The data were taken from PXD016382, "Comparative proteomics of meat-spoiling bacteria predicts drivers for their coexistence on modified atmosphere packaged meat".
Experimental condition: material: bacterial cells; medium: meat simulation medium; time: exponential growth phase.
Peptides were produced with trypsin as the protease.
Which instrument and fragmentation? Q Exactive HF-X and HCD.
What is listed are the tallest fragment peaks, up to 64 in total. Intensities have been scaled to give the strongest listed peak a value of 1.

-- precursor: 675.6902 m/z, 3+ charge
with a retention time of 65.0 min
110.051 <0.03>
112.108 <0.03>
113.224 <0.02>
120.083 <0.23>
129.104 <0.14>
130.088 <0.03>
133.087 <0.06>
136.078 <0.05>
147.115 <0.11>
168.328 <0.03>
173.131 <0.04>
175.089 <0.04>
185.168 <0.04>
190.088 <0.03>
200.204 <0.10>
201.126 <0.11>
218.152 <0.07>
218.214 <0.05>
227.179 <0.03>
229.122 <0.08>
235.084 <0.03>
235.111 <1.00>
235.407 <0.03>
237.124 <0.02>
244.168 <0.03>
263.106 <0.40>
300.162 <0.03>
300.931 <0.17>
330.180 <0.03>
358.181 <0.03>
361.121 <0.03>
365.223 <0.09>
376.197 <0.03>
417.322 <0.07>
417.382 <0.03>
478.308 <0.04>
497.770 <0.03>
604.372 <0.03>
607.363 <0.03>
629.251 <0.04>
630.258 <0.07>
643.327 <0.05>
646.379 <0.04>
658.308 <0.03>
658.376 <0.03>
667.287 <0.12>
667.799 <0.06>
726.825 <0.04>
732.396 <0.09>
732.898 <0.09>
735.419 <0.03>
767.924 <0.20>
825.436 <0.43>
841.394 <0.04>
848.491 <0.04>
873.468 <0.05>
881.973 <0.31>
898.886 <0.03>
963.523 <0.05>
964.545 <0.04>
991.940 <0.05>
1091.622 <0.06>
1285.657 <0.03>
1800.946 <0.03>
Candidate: DFLDAGDSIKDIQEIFAK (90%)
Mods: none | Formula: C91H141N21O31 | Calculated monoisotopic mass: 2024.0102 Da | Precursor mass error: +19.0 ppm | Explained intensity: 68% | Precursor neutral mass: 2024.049 Da
Peak assignments:
- y1, 147.12
- y2, 218.15
- y3, 365.22
- y4, 478.31
- y6, 735.42
- y7, 848.49
- y8, 963.52
- y9, 1091.62
- y11(2+), 646.38
- y13(2+), 732.40
- y14(2+), 767.92
- y15(2+), 825.44
- y16(2+), 881.97
- b2, 263.11
- b3, 376.20
- y1-18, 129.10
- y1-17, 130.09
- y2-17, 201.13
- y16-17(2+), 873.47
- b3-18, 358.18
- a2, 235.11
- int LD, 229.12
- imm. F, 120.08
- y13(2+) isotope, 732.90